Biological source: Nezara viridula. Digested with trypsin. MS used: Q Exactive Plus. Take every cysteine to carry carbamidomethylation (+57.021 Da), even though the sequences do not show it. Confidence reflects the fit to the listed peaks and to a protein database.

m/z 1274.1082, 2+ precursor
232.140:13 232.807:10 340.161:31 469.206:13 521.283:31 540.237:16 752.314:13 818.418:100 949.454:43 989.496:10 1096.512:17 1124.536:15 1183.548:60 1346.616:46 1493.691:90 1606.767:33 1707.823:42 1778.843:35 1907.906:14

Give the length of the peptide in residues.
23 residues long.

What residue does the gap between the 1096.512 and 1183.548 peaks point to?
The separation is 87.036, consistent with serine (S) at residue mass 87.032.

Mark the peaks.
m/z 232.140: y2 +GR
m/z 521.283: y5 +AFA
m/z 818.418: y8 +PAE
m/z 949.454: y9 +M
m/z 1096.512: y10 +F
m/z 1183.548: y11 +S
m/z 1346.616: y12 +Y
m/z 1493.691: y13 +F
m/z 1606.767: y14 +L
m/z 1707.823: y15 +T
m/z 1778.843: y16 +A
m/z 1907.906: y17 +E
m/z 752.314: b7-17
m/z 340.161: int PNQ
m/z 469.206: int PNQE
m/z 540.237: int PNQEA

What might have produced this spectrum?
NVSPNQEATLFYSFMPAEAFAGR [high, 99%]